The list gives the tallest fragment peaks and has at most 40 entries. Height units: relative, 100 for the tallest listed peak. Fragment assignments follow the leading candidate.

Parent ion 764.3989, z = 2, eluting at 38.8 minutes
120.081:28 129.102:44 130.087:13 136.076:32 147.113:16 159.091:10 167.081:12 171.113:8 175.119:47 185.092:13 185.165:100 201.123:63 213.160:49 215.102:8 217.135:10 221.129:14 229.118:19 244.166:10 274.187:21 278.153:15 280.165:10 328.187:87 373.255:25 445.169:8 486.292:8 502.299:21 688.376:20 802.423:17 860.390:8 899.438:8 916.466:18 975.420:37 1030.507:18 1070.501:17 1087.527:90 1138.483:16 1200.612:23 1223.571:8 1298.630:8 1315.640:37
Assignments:
m/z 175.119: y1
m/z 274.187: y2
m/z 373.255: y3
m/z 502.299: y4
m/z 688.376: y5
m/z 802.423: y6
m/z 916.466: y7
m/z 1030.507: y8
m/z 1087.527: y9
m/z 1200.612: y10
m/z 1315.640: y11
m/z 213.160: b2
m/z 328.187: b3
m/z 899.438: y7-NH3
m/z 1070.501: y9-NH3
m/z 185.165: a2
m/z 171.113: int IG
m/z 201.123: int DI-CO
m/z 215.102: int VD
m/z 229.118: int DI
m/z 159.091: immonium W
Possible peptides:
1. LVDIGNNNWEVVR | almost certain
Modifications: none
Elemental formula: C67H106N20O21
Monoisotopic mass: 1526.7841 Da
Explained intensity: 70%
Cleavages seen: 11 of 12
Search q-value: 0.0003
Precursor neutral mass: 1526.783 Da
Stretches of unproven order: L1-V2

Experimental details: Protein cleavage by trypsin. Instrument | Q Exactive.